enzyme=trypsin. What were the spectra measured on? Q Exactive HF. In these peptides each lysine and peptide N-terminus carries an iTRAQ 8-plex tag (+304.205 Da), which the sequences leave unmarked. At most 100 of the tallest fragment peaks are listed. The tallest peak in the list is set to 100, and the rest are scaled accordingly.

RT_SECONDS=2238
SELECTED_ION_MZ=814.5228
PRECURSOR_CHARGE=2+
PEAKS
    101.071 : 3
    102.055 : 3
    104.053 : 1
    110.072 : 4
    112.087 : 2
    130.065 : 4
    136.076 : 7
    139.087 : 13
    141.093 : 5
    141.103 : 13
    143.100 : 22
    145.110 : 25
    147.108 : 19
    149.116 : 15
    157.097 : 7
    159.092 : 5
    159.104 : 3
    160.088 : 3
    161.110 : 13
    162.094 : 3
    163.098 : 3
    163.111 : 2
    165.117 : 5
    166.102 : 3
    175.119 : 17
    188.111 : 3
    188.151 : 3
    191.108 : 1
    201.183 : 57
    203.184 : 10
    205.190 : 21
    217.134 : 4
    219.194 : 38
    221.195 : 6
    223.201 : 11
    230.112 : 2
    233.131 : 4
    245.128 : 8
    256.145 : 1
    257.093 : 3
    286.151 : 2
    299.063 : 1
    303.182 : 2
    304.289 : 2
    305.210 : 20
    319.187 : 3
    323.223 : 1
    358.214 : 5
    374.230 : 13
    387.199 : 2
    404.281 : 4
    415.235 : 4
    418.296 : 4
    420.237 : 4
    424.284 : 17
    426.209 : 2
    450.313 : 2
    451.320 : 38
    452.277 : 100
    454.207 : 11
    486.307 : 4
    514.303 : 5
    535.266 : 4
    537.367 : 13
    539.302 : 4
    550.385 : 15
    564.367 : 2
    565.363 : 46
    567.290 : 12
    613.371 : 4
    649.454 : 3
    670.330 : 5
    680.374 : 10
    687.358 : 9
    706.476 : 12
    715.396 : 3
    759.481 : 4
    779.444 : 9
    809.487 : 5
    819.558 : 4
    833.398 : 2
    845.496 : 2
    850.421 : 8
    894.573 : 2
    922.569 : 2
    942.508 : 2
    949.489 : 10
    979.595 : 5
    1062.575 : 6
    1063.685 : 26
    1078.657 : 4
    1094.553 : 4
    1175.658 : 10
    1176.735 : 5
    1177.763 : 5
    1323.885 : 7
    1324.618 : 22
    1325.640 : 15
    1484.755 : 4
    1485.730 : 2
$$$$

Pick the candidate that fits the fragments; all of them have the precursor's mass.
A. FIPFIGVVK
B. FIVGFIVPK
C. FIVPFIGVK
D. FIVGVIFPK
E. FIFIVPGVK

Candidate A: FIPFIGVVK. Matches (b and y ions) = 12 for A, 4 for B, 6 for C, 4 for D and 6 for E.

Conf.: 99%
Ion assignments: {"b1": 452.277, "b2": 565.363, "y1": 451.320, "y7": 1063.685, "whole tag": 305.210, "a1": 424.284, "y2": 550.385, "a2": 537.367, "y4": 706.476, "int PFIGV": 514.303, "int IPF": 358.214, "b6": 979.595, "b4": 809.487, "y5": 819.558, "int PFIG": 415.235, "int PFIGVV": 613.371, "b7": 1078.657, "y3": 649.454, "b5": 922.569, "a5": 894.573}